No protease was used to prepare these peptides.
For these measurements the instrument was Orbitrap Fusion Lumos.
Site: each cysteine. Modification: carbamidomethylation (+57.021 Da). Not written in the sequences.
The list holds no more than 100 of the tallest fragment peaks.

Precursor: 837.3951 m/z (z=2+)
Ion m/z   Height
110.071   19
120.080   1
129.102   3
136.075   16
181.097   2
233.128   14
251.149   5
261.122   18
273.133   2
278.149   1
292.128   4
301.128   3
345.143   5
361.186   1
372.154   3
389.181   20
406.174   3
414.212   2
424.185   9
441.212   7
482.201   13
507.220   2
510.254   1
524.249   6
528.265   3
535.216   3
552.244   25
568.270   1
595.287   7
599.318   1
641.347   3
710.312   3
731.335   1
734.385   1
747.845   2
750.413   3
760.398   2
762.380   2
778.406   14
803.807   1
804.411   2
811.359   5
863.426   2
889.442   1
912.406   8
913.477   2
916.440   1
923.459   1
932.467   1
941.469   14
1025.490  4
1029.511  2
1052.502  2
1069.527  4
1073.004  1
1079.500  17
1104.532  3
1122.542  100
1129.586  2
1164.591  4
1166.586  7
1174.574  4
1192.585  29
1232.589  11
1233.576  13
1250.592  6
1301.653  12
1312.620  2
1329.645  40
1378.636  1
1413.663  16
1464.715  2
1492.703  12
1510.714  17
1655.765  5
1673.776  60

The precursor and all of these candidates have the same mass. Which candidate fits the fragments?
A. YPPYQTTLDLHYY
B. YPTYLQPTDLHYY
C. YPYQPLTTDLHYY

Best fit: C
Matches (b and y ions) = 12 for A, 14 for B and 20 for C.

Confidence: 0.99
Assigned peaks: 345.14: y2, 482.20: y3, 595.29: y4, 710.31: y5, 811.36: y6, 912.41: y7, 1025.49: y8, 1122.54: y9, 1250.59: y10, 1413.66: y11, 1510.71: y12, 261.12: b2, 424.19: b3, 552.24: b4, 762.38: b6, 863.43: b7, 1079.50: b9, 1192.59: b10, 1329.65: b11, 1492.70: b12, 1104.53: y9-H2O, 1232.59: y10-H2O, 1233.58: y10-NH3, 406.17: b3-H2O, 535.22: b4-NH3, 1174.57: b10-H2O, 1312.62: b11-NH3, 233.13: a2, 524.25: a4, 734.39: a6, 1164.59: a10, 1301.65: a11, 1464.72: a12, 1673.78: precursor, 251.15: int. LH, 273.13: int. HY-CO, 292.13: int. YQ, 301.13: int. HY, 389.18: int. PYQ, 414.21: int. LHY, 528.27: int. PLTTD, 599.32: int. PYQPL, 641.35: int. PLTTDL, 110.07: immonium H, 136.08: immonium Y